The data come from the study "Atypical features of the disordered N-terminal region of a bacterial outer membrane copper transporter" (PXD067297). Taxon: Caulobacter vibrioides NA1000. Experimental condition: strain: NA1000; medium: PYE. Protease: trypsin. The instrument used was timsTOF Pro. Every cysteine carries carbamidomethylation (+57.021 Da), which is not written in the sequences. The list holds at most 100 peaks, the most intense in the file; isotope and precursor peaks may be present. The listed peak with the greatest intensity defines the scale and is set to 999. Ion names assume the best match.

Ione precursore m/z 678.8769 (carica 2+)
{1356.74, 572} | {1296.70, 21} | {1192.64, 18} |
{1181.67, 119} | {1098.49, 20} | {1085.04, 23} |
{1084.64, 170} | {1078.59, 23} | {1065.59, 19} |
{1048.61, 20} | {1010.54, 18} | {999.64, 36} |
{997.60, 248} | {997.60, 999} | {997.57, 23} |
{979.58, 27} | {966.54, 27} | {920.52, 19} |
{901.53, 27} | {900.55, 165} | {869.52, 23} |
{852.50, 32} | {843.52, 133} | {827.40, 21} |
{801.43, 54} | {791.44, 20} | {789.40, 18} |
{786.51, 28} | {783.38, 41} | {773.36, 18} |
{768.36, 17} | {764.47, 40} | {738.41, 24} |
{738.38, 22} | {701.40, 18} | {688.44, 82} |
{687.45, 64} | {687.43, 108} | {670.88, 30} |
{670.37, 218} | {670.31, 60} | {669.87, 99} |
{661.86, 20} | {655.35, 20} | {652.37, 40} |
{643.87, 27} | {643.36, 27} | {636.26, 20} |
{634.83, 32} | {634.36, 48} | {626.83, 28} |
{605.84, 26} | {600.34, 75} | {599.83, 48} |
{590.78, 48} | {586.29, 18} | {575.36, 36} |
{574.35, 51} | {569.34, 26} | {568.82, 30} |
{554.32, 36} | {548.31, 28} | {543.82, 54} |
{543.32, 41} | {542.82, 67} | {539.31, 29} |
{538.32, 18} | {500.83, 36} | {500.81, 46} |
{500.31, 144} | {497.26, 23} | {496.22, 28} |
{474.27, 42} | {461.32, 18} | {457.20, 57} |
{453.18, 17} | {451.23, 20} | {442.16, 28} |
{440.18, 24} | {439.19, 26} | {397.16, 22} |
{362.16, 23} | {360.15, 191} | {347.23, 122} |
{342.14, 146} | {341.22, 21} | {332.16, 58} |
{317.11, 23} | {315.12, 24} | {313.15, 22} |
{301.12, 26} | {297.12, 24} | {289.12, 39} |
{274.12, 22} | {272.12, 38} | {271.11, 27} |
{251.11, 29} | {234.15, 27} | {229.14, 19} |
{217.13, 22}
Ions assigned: 234.15 = y2 +SK, 347.23 = y3 +I, 574.35 = y5 +NL, 687.43 = y6 +I, 786.51 = y7 +V, 843.52 = y8 +G, 900.55 = y9 +G, 997.60 = y10 +P, 1084.64 = y11 +S, 542.82 = y11++, 599.83 = y12++ +N, 643.36 = y13++ +S, 360.15 = b4, 457.20 = b5 +P, 670.31 = b8 +GGV, 783.38 = b9 +I, 1010.54 = b11 +NL, 979.58 = y10-H2O, 1181.67 = y12-NH3, 634.36 = y13-H2O++, 634.83 = y13-NH3++, 342.14 = b4-H2O, 439.19 = b5-H2O, 440.18 = b5-NH3, 496.22 = b6-H2O, 1192.64 = b13-H2O, 669.87 = precursor-H2O++, 670.37 = precursor-NH3++, 1356.74 = precursor, 289.12 = int(SNS), 341.22 = int(INL), 543.32 = y11++ isotope, 543.82 = y11++ 2nd isotope, 575.36 = y5 isotope, 643.87 = y13++ isotope, 670.88 = precursor-NH3++ isotope, 688.44 = y6 isotope
Possible identities:
1. ASNSPGGVINLISK (confidence 50%)
2. ASNSPGGVINLLSK (confidence 50%)
The sequence fits with Ile and with Leu.
Measured neutral mass: 1355.739 Da